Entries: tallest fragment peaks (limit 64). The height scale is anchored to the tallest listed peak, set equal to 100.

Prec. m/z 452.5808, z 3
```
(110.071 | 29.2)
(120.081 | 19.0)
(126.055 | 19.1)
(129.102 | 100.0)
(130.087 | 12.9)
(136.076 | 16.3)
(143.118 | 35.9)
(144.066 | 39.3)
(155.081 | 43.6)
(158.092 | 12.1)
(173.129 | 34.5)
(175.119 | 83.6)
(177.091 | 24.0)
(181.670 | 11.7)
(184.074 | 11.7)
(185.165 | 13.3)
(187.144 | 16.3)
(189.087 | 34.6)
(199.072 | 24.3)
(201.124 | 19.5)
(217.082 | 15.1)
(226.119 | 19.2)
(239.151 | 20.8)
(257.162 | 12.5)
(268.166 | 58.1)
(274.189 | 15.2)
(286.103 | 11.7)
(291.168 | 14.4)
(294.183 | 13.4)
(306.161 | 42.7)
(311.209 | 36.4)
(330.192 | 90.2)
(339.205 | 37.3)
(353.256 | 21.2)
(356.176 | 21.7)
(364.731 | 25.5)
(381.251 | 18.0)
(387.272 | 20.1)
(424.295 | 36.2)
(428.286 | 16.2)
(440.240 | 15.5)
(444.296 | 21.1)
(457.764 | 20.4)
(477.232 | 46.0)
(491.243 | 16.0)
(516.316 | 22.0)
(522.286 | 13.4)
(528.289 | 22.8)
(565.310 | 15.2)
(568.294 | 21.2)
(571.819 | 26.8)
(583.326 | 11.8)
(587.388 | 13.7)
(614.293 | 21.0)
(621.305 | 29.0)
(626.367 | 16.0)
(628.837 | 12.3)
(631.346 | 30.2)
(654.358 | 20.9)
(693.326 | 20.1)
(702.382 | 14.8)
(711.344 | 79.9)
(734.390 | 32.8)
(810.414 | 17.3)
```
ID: VRPETAADEIVR (confidence 0.99)
Modifications: none | Calculated mass: 1354.7205 Da | Backbone bonds with an ion: 8 of 11 | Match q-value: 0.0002 | Species: Mycobacterium tuberculosis | Order not shown by the fragments: R2-T5
Peak annotations:
120.081,b2-NH3++
158.092,y1-NH3+
175.119,y1+
239.151,b2-NH3+
257.162,y2-NH3+
274.189,y2+
387.272,y3+
516.316,y4+
565.310,b5-H2O+
583.326,b5+
626.367,a6+
628.837,y11++
631.346,y5+
654.358,b6+
702.382,y6+
Further peaks fit a co-eluting peptide: DTSLKVPHGESGK (3+), giving b2+ 217.082, y3+ 291.168, y5+ 477.232, y6+ 614.293, y7+ 711.344, y8+ 810.414

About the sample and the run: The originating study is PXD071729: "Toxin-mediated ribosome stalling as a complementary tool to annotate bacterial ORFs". Taxonomy: Mycobacterium tuberculosis H37Rv. The sample was digested using trypsin. Acquisition was done on Orbitrap Eclipse.